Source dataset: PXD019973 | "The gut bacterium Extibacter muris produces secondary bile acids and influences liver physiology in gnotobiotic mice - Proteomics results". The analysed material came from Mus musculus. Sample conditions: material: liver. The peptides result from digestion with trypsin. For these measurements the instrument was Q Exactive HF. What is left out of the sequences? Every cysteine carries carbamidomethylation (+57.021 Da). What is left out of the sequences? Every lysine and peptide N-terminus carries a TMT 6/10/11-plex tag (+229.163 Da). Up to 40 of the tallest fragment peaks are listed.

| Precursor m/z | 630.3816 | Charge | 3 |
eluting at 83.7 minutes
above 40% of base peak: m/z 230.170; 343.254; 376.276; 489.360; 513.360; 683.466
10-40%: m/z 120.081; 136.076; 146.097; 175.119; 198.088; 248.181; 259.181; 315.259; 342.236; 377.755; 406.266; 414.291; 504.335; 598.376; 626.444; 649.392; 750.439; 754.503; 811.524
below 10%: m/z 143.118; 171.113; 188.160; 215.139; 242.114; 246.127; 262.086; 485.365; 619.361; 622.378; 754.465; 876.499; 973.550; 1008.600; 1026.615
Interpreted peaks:
- 376.276: y1 +K
- 489.360: y2 +I
- 649.392: y3 +C
- 750.439: y4 +T
- 343.254: b1 +I
- 414.291: b2 +A
- 513.360: b3 +V
- 626.444: b4 +I
- 683.466: b5 +G
- 754.503: b6 +A
- 811.524: b7 +G
- 1026.615: b10 +ASG
- 1008.600: b10-H2O
- 315.259: a1
- 485.365: a3
- 143.118: int AV-CO
- 171.113: int AV
- 215.139: int LT
- 262.086: int TC
- 230.170: intact tag
Proposed peptides:
#1 IAVIGAGASGLTCIK (confidence 0.99)
Mods: only the fixed ones | Elemental formula: C78[13C]8H151N19[15N]2O23S | Theoretical neutral mass: 1888.1221 Da | Error: +0.4 ppm | Share of listed intensity explained: 72% | Bonds covered: 12 of 14 | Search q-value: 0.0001 | From protein: Flavin-containing monooxygenase 5 (Fmo5, P97872) | Species: Mus musculus | Measured neutral mass: 1888.123 Da